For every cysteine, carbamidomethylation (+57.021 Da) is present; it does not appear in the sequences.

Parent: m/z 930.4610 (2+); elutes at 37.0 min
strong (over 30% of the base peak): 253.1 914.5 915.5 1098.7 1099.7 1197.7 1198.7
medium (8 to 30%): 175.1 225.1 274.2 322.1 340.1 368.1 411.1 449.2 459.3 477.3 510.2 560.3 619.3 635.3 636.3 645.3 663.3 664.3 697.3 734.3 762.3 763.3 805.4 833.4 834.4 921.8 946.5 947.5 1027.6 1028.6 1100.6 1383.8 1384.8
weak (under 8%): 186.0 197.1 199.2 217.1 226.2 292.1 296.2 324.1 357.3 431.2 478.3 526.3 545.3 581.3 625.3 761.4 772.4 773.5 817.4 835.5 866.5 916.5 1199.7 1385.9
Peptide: HDSHWVALPQEGQTVR
Confidence: confident
Also possible: none close
Modified residues: none
Calculated monoisotopic mass: 1858.9074 Da
Error: +0.0 ppm
Intensity explained: 73%
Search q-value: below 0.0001
Protein: Polyphosphate kinase (ppk, A0QUZ3)
Position in protein: 708-723
Observed mass: 1858.907 Da
Residues the ladder does not order: H1-D2, Q10-E11, G12-T14
Fragment ions: 175.1 = y1, 274.2 = y2, 560.3 = y5, 817.4 = y7, 914.5 = y8, 1027.6 = y9, 1098.7 = y10, 1197.7 = y11, 1383.8 = y12, 253.1 = b2, 340.1 = b3, 477.3 = b4, 663.3 = b5, 762.3 = b6, 833.4 = b7, 946.5 = b8, 357.3 = y3-H2O, 322.1 = b3-H2O, 459.3 = b4-H2O, 645.3 = b5-H2O, 225.1 = a2, 449.2 = a4, 635.3 = a5, 734.3 = a6, 805.4 = a7, 478.3 = b4 13C, 664.3 = b5 13C, 763.3 = b6 13C, 834.4 = b7 13C, 915.5 = y8 13C, 1099.7 = y10 13C, 1198.7 = y11 13C

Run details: Biological source: Mycolicibacterium smegmatis. Proteolysis: trypsin. Analysis was carried out on Orbitrap Fusion. MS2 resolution: low (0.5 m/z tolerance).